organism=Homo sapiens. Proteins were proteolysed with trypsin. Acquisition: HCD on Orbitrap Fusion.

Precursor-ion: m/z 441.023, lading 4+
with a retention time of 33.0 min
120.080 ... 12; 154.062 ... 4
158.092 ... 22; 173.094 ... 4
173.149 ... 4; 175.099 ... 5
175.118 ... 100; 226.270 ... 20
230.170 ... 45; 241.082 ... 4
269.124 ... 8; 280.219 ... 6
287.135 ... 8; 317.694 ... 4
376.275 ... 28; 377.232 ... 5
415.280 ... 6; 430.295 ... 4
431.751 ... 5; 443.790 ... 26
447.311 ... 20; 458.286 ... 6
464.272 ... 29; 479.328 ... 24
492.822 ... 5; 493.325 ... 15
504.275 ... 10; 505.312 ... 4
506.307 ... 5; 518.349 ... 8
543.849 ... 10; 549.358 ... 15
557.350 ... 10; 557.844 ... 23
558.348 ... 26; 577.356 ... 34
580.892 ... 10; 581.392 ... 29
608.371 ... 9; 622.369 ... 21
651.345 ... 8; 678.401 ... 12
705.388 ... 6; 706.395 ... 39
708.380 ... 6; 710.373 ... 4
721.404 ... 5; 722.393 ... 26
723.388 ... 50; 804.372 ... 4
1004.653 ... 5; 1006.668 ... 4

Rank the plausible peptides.
[+229.1629]-IK[+229.1629]EGVEEAAK[+229.1629] (very strong)

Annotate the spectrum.
376.28 y1 | 447.31 y2 | 518.35 y3 | 415.28 b3++ | 443.79 b4++ | 493.33 b5++ | 557.84 b6++ | 622.37 b7++ | 230.17 cleaved tag | 558.35 b6++ M+1

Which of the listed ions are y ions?
y1, y2 and y3.

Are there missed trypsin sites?
missed=1; after K2.

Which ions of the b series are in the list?
b3, b4, b5, b6 and b7.

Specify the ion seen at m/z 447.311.
At m/z 447.311 the ion is y2, which denotes the last 2 residues (AK), charge 1+.